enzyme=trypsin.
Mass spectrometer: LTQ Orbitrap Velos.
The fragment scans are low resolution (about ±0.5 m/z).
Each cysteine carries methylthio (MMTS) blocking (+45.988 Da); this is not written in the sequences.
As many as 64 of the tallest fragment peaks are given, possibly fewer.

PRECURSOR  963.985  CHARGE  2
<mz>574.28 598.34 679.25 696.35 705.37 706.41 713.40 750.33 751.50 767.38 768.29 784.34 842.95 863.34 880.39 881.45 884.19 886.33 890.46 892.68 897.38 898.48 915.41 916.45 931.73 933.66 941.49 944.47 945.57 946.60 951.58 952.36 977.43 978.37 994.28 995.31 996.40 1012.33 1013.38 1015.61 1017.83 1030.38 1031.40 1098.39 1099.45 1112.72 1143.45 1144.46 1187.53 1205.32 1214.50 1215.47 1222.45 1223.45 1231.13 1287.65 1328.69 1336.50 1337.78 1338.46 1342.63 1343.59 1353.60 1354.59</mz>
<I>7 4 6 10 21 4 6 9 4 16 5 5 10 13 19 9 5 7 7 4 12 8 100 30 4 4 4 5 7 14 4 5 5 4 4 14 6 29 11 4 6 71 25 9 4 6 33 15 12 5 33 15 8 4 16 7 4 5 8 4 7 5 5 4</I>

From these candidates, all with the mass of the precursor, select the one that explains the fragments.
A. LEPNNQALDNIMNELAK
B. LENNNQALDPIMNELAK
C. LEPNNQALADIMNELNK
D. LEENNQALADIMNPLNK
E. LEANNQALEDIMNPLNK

Answer: B, LENNNQALDPIMNELAK. Matched b and y ions per candidate: 9 for A, 14 for B, 5 for C, 5 for D and 5 for E.

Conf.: 0.99
Matched peaks:
ion	m/z
y5	574.28
y6	705.37
y6 iso1	706.41
b7	784.34
y15^2	842.95
b8-NH3	880.39
b8-NH3 iso1	881.45
b8 or y8-H2O	897.38
y8	915.41
y8 iso1	916.45
b9-H2O	994.28
b9-NH3	995.31
b9-NH3 iso1	996.40
b9	1012.33
y9	1030.38
y9 iso1	1031.40
y10	1143.45
y10 iso1	1144.46
y11	1214.50
y11 iso1	1215.47
b11	1222.45
b11 iso1	1223.45
b12-NH3	1336.50
y12	1342.63
y12 iso1	1343.59
b12	1353.60
b12 iso1	1354.59